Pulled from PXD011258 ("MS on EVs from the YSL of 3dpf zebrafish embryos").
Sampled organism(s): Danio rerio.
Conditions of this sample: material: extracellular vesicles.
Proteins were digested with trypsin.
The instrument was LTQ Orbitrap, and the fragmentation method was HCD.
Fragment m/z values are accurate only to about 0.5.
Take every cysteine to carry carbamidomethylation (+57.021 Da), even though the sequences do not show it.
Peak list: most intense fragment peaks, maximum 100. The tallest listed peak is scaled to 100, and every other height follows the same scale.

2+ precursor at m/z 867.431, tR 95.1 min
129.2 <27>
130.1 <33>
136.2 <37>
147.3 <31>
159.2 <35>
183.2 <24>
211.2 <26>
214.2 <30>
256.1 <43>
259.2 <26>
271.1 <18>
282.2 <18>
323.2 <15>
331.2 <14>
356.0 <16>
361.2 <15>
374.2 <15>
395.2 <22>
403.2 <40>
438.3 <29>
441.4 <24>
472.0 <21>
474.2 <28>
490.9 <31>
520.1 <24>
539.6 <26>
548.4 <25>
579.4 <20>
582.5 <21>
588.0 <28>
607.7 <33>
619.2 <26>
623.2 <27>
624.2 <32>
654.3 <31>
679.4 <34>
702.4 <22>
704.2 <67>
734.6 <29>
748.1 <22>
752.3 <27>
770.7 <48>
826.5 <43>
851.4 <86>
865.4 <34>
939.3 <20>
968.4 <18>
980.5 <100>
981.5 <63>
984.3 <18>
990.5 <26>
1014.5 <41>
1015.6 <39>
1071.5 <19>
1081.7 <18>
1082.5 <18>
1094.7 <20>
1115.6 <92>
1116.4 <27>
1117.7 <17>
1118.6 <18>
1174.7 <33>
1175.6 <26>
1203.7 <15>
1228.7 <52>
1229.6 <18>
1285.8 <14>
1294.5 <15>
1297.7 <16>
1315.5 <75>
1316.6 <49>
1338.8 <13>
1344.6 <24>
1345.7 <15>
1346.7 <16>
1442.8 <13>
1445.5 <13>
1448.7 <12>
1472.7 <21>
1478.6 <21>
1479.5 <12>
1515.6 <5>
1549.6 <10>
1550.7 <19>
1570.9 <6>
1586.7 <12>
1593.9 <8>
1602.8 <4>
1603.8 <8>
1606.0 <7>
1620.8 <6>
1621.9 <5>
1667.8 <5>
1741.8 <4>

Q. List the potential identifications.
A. {"ALAYSLTYFTEANGGR": "99%"}

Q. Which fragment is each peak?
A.
- y_4, 403.2
- y_5, 474.2
- y_7, 704.2
- y_8, 851.4
- y_9, 1014.5
- y_10, 1115.6
- y_11, 1228.7
- y_12, 1315.5
- y_13, 1478.6
- y_14, 1549.6
- b_3, 256.1
- b_6, 619.2
- y_2-H2O, 214.2
- y_3-H2O, 271.1
- b_7-H2O, 702.4
- b_8-H2O, 865.4
- imm(Y), 136.2
- y_10 13C, 1116.4
- y_11 13C, 1229.6
- y_12 13C, 1316.6
- y_13 13C, 1479.5

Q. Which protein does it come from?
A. Collagen alpha-6(VI) chain (col6a4a, A0AB32TBZ3), residues 1076 to 1091.

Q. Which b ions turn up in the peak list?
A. b3 and b6.

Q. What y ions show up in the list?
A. y4, y5, y7, y8, y9, y10, y11, y12, y13 and y14.